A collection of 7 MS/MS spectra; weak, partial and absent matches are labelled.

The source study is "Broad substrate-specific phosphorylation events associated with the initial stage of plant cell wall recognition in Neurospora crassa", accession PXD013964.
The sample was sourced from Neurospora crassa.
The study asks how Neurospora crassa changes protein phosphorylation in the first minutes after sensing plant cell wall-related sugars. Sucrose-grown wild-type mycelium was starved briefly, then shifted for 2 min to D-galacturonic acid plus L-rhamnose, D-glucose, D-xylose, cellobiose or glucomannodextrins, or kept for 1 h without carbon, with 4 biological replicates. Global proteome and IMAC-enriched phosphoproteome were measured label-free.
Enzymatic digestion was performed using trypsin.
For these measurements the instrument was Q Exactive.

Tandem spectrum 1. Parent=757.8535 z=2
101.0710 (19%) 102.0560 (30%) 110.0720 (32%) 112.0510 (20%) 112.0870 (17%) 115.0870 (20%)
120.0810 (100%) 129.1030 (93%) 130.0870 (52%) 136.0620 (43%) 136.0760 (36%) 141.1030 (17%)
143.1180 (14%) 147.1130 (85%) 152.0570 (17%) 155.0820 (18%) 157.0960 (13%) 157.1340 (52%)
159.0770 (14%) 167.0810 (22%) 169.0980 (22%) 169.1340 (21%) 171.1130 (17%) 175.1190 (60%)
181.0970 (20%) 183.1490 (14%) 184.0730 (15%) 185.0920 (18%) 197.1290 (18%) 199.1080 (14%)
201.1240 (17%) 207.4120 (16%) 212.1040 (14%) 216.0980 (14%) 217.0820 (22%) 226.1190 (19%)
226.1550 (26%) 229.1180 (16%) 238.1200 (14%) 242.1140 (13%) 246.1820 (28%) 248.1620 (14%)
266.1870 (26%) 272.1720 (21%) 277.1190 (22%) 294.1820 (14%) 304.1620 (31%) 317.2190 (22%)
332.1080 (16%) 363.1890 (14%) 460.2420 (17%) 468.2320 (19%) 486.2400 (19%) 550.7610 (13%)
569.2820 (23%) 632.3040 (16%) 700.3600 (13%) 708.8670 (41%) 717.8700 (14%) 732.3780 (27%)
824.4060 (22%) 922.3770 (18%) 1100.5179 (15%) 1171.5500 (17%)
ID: RQNST[+79.9663]PSAFEAVK
Confidence: fair, 80%
Alternatives: RQNS[+79.9663]TPSAFEAVK [speculative, 15%]
Protein match: pH-response transcription factor pacC/RIM101 (NCU06907, V5IKT3)
Organism: Neurospora crassa
Precursor neutral mass: 1513.692 Da
Marked peaks under the best match: 147.1130 [y1+], 246.1820 [y2+], 317.2190 [y3+], 486.2400 [b4+], 922.3770 [b8+], 129.1030 [y1-H2O+], 130.0870 [y1-NH3+], 468.2320 [b4-H2O+], 569.2820 [b5-H3PO4+], 824.4060 [b8-H3PO4+], 1100.5179 [b10-H3PO4+], 550.7610 [b10-H3PO4++], 1171.5500 [b11-H3PO4+], 708.8670 [p-H3PO4++], 101.0710 [immonium Q], 102.0560 [immonium E], 112.0870 [immonium R-NH3], 120.0810 [immonium F]

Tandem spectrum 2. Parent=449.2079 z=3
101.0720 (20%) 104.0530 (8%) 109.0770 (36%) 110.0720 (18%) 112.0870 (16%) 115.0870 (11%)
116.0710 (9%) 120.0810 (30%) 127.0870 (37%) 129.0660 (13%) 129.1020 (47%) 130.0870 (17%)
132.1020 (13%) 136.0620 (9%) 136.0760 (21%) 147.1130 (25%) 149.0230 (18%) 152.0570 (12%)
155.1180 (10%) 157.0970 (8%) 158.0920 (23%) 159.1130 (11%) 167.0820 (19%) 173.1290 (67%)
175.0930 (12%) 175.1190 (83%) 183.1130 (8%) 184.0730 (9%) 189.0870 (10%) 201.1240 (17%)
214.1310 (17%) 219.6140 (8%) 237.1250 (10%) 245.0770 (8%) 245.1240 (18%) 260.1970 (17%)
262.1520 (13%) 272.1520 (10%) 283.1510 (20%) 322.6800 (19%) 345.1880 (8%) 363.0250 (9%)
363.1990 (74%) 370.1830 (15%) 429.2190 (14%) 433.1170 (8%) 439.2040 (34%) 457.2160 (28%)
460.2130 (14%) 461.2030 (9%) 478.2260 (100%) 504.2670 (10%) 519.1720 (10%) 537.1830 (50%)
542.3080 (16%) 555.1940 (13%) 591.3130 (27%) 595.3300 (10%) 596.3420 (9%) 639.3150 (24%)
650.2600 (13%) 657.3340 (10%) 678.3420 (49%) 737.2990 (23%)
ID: RGS[+79.9663]SSLSIDTSR
Confidence: good, 90%
Alternatives: RGSS[+79.9663]SLSIDTSR [speculative, 10%]
Precursor error: -1.2 ppm
Share of listed intensity explained: 54%
Protein match: Uncharacterized protein (NCU02945, Q7SHF9)
Organism: Neurospora crassa
Precursor neutral mass: 1344.602 Da
Marked peaks under the best match: 175.1190 [y1+], 262.1520 [y2+], 363.1990 [y3+], 478.2260 [y4+], 591.3130 [y5+], 678.3420 [y6+], 214.1310 [b2+], 555.1940 [b5+], 158.0920 [y1-NH3+], 245.1240 [y2-NH3+], 345.1880 [y3-H2O+], 460.2130 [y4-H2O+], 461.2030 [y4-NH3+], 283.1510 [b3-H3PO4+], 370.1830 [b4-H3PO4+], 457.2160 [b5-H3PO4+], 537.1830 [b5-H2O+], 650.2600 [b6-H2O+], 657.3340 [b7-H3PO4+], 737.2990 [b7-H2O+], 173.1290 [internal-SL-CO], 183.1130 [internal-SL-H2O], 189.0870 [internal-TS], 201.1240 [internal-SL], 112.0870 [immonium R-NH3]

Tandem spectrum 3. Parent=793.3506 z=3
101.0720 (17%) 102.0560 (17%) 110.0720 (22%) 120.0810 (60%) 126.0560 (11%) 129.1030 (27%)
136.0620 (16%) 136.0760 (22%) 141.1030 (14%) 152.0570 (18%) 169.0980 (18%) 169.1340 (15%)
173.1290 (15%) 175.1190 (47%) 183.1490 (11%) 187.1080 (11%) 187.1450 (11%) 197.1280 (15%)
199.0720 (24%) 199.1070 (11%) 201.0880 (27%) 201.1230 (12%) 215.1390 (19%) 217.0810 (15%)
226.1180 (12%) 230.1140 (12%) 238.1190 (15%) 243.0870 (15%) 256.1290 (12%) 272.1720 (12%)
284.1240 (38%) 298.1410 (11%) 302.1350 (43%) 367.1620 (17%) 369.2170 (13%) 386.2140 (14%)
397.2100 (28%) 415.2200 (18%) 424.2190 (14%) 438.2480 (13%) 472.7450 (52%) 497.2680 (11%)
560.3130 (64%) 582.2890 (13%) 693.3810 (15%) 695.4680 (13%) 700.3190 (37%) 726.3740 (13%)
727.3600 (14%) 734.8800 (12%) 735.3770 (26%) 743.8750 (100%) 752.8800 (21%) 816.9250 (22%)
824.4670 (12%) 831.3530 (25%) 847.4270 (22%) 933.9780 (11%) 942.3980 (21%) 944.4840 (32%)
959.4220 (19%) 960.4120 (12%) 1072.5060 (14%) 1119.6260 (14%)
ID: S[+79.9663]SSGLSDTLAGSSGFPPTSSGSVGR
Confidence: speculative, 20%
Alternatives: SSS[+79.9663]GLSDTLAGSSGFPPTSSGSVGR [speculative, 10%]; SS[+79.9663]SGLSDTLAGSSGFPPTSSGSVGR [speculative, 10%]; SSSGLS[+79.9663]DTLAGSSGFPPTSSGSVGR [speculative, 10%]
Precursor neutral mass: 2377.030 Da
Marked peaks under the best match: 175.1190 [y1+], 847.4270 [y9+], 424.2190 [y9++], 944.4840 [y10+], 472.7450 [y10++], 120.0810 [immonium F]

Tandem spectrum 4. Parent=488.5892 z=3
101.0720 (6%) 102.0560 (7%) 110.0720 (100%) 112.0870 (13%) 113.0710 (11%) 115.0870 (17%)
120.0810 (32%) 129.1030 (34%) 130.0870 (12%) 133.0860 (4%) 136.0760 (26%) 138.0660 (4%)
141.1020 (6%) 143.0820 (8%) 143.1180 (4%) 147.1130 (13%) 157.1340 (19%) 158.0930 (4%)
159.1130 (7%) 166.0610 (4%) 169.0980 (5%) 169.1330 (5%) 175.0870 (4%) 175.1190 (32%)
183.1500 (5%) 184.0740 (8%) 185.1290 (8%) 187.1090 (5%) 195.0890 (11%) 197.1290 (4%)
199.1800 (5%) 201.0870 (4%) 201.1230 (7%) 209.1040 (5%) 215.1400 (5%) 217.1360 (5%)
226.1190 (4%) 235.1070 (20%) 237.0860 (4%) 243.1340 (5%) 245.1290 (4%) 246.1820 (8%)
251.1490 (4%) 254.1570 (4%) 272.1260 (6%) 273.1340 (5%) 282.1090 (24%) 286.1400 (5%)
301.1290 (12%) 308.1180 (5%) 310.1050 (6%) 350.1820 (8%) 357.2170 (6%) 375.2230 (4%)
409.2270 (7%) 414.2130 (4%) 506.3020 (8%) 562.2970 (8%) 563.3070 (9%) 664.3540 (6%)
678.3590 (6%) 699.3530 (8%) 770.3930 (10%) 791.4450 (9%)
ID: DFYHLAAGTIEVK
Confidence: good, 90%
Precursor error: +0.1 ppm
Share of listed intensity explained: 40%
Protein match: Mitochondrial outer membrane protein porin (B7H23.070, P07144)
Organism: Neurospora crassa
Precursor neutral mass: 1462.746 Da
Marked peaks: 147.1130 [y1+], 246.1820 [y2+], 375.2230 [y3+], 129.1030 [y1-H2O+], 130.0870 [y1-NH3+], 357.2170 [y3-H2O+], 235.1070 [a2+], 414.2130 [internal-YHL], 102.0560 [immonium E], 110.0720 [immonium H], 120.0810 [immonium F], 136.0760 [immonium Y]

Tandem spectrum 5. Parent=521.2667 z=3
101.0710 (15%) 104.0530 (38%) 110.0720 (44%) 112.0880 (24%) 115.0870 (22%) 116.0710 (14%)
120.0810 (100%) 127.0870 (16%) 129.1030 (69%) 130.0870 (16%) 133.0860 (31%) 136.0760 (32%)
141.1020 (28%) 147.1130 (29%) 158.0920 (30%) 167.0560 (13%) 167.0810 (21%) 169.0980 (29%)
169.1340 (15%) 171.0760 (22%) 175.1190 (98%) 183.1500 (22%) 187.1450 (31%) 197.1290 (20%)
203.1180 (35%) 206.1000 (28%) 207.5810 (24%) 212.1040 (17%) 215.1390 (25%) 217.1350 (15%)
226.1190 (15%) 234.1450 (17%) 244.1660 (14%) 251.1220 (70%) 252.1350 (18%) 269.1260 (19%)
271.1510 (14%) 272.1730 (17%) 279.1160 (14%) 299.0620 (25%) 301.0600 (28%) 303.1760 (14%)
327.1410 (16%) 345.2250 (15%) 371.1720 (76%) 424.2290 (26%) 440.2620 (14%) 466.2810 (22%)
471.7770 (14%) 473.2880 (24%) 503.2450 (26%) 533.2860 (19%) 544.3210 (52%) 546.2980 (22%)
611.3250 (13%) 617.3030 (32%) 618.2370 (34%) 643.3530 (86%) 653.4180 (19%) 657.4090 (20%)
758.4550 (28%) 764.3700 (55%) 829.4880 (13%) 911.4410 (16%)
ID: NRS[+79.9663]PTPATLAQGLR
Confidence: fair, 65%
Alternatives: NRSPT[+79.9663]PATLAQGLR [speculative, 35%]
Protein match: U4/U6 snRNA-associated-splicing factor PRP24 (NCU09048, Q7S1V1)
Organism: Neurospora crassa
Precursor neutral mass: 1560.778 Da
Marked peaks under the best match: 175.1190 [y1+], 345.2250 [y3+], 473.2880 [y4+], 544.3210 [y5+], 657.4090 [y6+], 758.4550 [y7+], 829.4880 [y8+], 271.1510 [b2+], 158.0920 [y1-NH3+], 618.2370 [b5-H2O+], 101.0710 [immonium Q], 112.0880 [immonium R-NH3]

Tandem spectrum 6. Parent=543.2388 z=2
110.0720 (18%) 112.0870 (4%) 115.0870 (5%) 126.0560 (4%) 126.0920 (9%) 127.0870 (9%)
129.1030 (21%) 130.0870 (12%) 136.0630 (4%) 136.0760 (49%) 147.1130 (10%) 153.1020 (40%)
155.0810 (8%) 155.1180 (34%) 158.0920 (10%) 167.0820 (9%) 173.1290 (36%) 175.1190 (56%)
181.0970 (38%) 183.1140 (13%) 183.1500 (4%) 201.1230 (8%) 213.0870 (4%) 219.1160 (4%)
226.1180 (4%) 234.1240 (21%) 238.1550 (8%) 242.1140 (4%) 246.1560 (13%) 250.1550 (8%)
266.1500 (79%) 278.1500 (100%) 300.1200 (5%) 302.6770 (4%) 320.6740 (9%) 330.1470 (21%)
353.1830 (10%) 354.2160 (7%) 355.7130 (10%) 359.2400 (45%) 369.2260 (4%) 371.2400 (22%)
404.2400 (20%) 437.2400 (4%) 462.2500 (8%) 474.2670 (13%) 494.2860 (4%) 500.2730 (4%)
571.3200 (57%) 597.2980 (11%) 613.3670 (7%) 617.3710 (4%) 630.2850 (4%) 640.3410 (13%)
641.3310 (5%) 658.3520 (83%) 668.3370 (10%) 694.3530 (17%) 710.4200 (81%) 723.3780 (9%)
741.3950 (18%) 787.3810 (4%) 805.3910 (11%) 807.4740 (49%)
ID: S[+79.9663]LM[+15.9949]SPDIAR
Confidence: firm, 99%
Precursor error: +0.6 ppm
Share of listed intensity explained: 30%
Protein match: Mitochondrial ribosomal protein subunit S4 (NCU10311, A7UXE7)
Organism: Neurospora crassa
Precursor neutral mass: 1084.463 Da
Marked peaks: 175.1190 [y1+], 246.1560 [y2+], 359.2400 [y3+], 474.2670 [y4+], 571.3200 [y5+], 658.3520 [y6+], 805.3910 [y7+], 158.0920 [y1-NH3+], 640.3410 [y6-H2O+], 641.3310 [y6-NH3+], 320.6740 [y6-H2O++], 787.3810 [y7-H2O+], 183.1140 [b2-H3PO4+], 330.1470 [b3-H3PO4+], 300.1200 [internal-SPD], 112.0870 [immonium R-NH3]

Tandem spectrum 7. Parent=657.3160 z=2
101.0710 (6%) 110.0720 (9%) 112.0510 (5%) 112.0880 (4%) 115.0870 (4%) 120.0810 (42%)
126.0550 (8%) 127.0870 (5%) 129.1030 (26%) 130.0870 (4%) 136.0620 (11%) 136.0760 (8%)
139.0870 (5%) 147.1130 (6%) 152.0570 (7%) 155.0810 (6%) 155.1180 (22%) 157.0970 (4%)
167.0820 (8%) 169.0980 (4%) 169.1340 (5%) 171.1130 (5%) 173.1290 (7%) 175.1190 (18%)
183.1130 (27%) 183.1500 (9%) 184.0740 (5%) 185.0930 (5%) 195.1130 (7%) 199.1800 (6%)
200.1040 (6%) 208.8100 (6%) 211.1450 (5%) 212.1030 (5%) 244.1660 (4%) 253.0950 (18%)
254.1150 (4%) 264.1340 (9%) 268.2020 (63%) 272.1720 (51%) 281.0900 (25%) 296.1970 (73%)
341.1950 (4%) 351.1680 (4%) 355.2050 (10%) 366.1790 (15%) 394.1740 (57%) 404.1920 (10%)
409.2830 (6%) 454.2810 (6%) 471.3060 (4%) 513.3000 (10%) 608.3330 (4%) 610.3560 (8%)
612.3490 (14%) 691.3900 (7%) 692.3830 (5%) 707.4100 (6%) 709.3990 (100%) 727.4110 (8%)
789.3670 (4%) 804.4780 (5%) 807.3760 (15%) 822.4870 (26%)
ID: S[+79.9663]LILPGTIS[+79.9663]PR
Confidence: firm, 98%
Precursor error: -1.4 ppm
Share of listed intensity explained: 58%
Protein match: non-specific serine/threonine protein kinase (stk-12, Q7S2I4)
Organism: Neurospora crassa
Precursor neutral mass: 1312.617 Da
Marked peaks: 175.1190 [y1+], 272.1720 [y2+], 807.3760 [y7+], 404.1920 [y7++], 281.0900 [b2+], 394.1740 [b3+], 341.1950 [y3-H3PO4+], 454.2810 [y4-H3PO4+], 612.3490 [y6-H3PO4+], 709.3990 [y7-H3PO4+], 789.3670 [y7-H2O+], 355.2050 [y7-H3PO4++], 822.4870 [y8-H3PO4+], 183.1130 [b2-H3PO4+], 296.1970 [b3-H3PO4+], 409.2830 [b4-H3PO4+], 253.0950 [a2+], 366.1790 [a3+], 608.3330 [p-H3PO4++], 127.0870 [internal-PG-CO], 155.0810 [internal-PG], 183.1500 [internal-LP-CO], 211.1450 [internal-LP], 112.0880 [immonium R-NH3]